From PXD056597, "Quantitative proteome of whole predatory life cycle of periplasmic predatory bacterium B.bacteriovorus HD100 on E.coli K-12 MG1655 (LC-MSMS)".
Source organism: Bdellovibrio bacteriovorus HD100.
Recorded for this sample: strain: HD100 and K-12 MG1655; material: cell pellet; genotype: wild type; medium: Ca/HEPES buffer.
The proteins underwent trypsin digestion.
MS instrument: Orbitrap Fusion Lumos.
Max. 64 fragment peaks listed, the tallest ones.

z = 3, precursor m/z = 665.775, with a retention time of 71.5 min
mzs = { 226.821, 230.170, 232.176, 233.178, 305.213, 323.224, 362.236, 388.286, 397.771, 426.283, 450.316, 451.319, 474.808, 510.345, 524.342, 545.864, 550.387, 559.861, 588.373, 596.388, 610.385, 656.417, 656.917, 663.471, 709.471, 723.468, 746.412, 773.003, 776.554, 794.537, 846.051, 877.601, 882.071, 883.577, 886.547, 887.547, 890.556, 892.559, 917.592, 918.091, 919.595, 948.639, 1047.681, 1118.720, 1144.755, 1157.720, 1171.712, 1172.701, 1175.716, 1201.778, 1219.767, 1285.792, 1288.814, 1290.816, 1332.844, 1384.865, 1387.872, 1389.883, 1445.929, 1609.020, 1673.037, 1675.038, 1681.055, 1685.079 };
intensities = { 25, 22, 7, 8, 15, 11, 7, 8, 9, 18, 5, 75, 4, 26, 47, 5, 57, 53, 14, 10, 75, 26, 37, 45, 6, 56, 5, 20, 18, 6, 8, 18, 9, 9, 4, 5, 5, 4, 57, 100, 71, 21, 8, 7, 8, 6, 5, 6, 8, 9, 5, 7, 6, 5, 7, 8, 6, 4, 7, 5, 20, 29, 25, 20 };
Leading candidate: [+304.2071]-GK[+304.2071]GPVATLLVK[+304.2071]
How sure: 99%
Other possibilities: none close
PTMs: a TMTpro tag on the N-terminus, a TMTpro tag on K2 and a TMTpro tag on K11
Organism: Bdellovibrio bacteriovorus
Precursor neutral mass: 1994.303 Da
Assigned peaks: 305.213 [cleaved tag], 362.236 [b1], 397.771 [b2²⁺], 426.283 [b3²⁺], 451.319 [y1], 474.808 [b4²⁺], 524.342 [b5²⁺], 550.387 [y2], 559.861 [b6²⁺], 610.385 [b7²⁺], 663.471 [y3], 723.468 [b9²⁺], 773.003 [b10²⁺], 776.554 [y4], 794.537 [b2], 877.601 [y5], 948.639 [y6], 1047.681 [b5], 1118.720 [b6], 1144.755 [y8], 1201.778 [y9], 1219.767 [b7], 1332.844 [b8], 1445.929 [b9]